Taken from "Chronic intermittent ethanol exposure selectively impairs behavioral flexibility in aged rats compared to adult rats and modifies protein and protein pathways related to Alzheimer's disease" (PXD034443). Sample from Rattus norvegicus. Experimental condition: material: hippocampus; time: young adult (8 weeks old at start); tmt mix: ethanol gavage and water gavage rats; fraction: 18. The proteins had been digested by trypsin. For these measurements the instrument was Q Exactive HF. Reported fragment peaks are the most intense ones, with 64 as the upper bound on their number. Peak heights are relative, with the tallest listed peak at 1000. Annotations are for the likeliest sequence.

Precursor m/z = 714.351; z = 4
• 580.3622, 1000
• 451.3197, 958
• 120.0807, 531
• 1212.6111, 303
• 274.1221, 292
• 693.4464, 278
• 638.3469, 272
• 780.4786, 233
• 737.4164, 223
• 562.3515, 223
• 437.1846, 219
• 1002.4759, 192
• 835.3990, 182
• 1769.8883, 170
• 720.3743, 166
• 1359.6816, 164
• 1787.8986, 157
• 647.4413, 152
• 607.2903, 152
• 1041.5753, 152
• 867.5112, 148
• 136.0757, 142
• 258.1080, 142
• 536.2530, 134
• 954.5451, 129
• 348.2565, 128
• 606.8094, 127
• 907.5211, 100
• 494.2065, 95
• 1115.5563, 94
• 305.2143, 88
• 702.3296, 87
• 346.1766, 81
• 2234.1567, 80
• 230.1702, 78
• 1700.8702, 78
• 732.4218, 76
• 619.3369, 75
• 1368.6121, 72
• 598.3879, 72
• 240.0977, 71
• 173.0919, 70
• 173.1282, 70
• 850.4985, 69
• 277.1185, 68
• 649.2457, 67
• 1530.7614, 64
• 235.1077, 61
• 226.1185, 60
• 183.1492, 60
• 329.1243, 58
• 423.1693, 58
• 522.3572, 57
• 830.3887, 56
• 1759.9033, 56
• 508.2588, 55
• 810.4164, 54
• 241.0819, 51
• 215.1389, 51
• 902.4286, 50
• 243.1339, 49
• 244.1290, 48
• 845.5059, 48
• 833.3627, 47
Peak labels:
immonium F 120.0807
immonium Y 136.0757
int(AT) 173.0919
int(LE-CO) 215.1389
int(ATA-H2O) 226.1185
int(EQ-H2O) 240.0977
int(LE) 243.1339
int(ATA) 244.1290
int(EQ) 258.1080
b2 274.1221
int(FE) 277.1185
cleaved tag 305.2143
int(C(cam)YV) 423.1693
b3 437.1846
y1 451.3197
int(C(cam)YVA) 494.2065
a4 508.2588
b4 536.2530
y2-H2O 562.3515
y2 580.3622
b5 607.2903
y3 693.4464
b6 720.3743
y4 780.4786
b7 835.3990
y5 867.5112
y6 954.5451
y7 1041.5753
y18-H2O++ 1115.5563
b11 1368.6121
Suggested sequence: LC(cam)YVALDFEQEMATAASSSSLEK(tmtpro)
Reliability: secure, 99%
Modified residues: carbamidomethylation on C2 and a TMTpro tag on K23; Formula: C117[13C]7H197N27[15N]2O43S2; Calculated monoisotopic mass: 2853.3737 Da; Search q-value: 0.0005; Neutral mass: 2853.375 Da; Residues whose order the peaks leave open: L1-C2, F8-E11, M12-A16